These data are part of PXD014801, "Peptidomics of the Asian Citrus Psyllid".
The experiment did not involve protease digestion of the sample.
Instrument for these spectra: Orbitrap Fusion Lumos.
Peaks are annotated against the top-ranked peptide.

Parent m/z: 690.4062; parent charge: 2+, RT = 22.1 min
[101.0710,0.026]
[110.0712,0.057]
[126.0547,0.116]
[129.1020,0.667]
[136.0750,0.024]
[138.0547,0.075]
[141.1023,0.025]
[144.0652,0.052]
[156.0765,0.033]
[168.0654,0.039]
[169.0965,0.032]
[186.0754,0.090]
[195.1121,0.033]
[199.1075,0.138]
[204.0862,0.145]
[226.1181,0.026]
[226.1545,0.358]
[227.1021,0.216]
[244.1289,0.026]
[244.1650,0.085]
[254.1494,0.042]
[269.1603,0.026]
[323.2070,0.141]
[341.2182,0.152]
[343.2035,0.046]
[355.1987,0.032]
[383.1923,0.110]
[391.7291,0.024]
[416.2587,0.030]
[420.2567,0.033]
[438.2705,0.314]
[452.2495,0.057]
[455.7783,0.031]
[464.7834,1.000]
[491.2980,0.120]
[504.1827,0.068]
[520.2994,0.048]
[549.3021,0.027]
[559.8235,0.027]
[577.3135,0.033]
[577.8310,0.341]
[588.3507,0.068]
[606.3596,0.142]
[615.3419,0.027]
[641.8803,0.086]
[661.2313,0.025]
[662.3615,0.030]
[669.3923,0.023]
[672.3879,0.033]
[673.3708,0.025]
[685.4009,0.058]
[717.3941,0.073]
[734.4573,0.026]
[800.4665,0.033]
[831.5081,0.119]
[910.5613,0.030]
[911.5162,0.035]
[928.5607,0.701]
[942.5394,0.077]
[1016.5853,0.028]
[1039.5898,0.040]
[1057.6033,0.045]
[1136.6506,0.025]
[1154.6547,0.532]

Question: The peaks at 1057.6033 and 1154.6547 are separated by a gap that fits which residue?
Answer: The spacing of 97.0514 matches proline (P), whose residue mass is 97.0528.

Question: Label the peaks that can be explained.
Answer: y2 +PK at 244.1650 | y3 +P at 341.2182 | y4 +P at 438.2705 | y6 +PA at 606.3596 | y7 +K at 734.4573 | y8 +P at 831.5081 | y8²⁺ at 416.2587 | y9 +P at 928.5607 | y9²⁺ at 464.7834 | y10 +E at 1057.6033 | y11 +P at 1154.6547 | y11²⁺ at 577.8310 | y12²⁺ +K at 641.8803 | b2 +PK at 226.1545 | b3 +P at 323.2070 | b4 +E at 452.2495 | b5 +P at 549.3021 | b9 at 942.5394 | b10 +P at 1039.5898 | b10²⁺ at 520.2994 | b11 +P at 1136.6506 | y1-H2O at 129.1020 | y4-H2O at 420.2567 | b11-H2O²⁺ at 559.8235 | int. PA-CO at 141.1023 | int. PA at 169.0965 | int. PP at 195.1121 | int. PE-CO at 199.1075 | int. PE at 227.1021 | int. KPE at 355.1987 | int. PPKPA at 491.2980 | int. PPKPAP at 588.3507

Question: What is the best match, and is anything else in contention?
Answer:
* PKPEPPKPAPPPK, 99%